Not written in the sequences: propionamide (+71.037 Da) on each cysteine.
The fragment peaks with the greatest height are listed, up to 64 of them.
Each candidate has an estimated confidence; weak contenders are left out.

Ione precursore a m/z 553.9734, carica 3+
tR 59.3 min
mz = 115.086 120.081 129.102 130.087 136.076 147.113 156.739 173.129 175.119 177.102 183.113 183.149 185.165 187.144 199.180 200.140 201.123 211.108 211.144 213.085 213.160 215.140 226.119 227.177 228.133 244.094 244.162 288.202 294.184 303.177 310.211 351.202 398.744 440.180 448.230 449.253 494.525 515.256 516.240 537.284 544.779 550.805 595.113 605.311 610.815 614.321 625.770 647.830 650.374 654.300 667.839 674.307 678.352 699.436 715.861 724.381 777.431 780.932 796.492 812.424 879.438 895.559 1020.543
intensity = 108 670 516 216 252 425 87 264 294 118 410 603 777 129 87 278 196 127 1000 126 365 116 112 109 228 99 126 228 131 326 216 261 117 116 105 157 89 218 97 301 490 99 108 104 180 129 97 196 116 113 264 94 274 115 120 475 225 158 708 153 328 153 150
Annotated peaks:
175.119,y1 +R
288.202,y2 +I
678.352,y5 +FNE
777.431,y6 +V
1020.543,y8 +DK
610.815,y10^2 +AE
667.839,y11^2 +N
724.381,y12^2 +L
780.932,y13^2 +L
213.160,b2 +VL
715.861,y12-17^2
185.165,a2
120.081,immonium F
Candidates, best first:
1. VLLNAEDKVFNEIR (confidence 99%)
Molecular formula: C74H122N20O23 | Theoretical neutral mass: 1658.8992 Da | Bonds covered: 9 of 13 | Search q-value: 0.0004 | Protein match: Vacuolar protein sorting-associated protein 33B (VPS33B, Q2HJ18) | Taxon: Bos taurus | Stretches of unproven order: A5-E6, D7-K8, F10-E12

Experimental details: The sample is from Bos taurus. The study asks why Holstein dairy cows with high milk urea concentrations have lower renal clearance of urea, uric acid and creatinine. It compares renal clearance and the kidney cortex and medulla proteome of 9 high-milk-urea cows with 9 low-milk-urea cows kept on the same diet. Sample conditions: strain: German Holstein; material: kidney cortex and medulla; medium: total mixed ration, 15% crude protein. The protease here was trypsin. Which instrument? Q Exactive HF.